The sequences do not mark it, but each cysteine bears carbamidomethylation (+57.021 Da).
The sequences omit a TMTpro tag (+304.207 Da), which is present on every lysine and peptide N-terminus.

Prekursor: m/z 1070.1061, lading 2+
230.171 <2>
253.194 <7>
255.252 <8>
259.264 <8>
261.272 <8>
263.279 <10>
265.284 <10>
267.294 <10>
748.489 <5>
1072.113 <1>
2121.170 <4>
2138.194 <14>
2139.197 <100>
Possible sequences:
* ACVDTALENLPSLK (confidence 0.60)
Precursor neutral mass: 2138.198 Da
Interpreted peaks:
230.171 <2> = unknown
253.194 <7> = unknown
255.252 <8> = unknown
259.264 <8> = unknown
261.272 <8> = unknown
263.279 <10> = unknown
265.284 <10> = unknown
267.294 <10> = unknown
748.489 <5> = y4
1072.113 <1> = unknown
2121.170 <4> = unknown
2138.194 <14> = unknown
2139.197 <100> = precursor

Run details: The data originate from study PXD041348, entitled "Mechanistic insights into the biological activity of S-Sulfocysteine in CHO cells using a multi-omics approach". This one is from Cricetulus griseus. Cell pellets lysed in RIPA, reduced/alkylated, on-bead trypsin digestion (KingFisher), TMTpro 16plex labeling, mixed, high-pH reversed-phase fractionation; nanoLC on Aurora C18 column with timsTOF Pro in DDA-PASEF positive mode. Sample conditions: run type: fraction series; strain: CHO-K1 GS; material: cells; extract: tryptic peptides, high pH reversed-phase fraction; fraction: fraction 3. Proteolysis: trypsin. MS used: timsTOF Pro.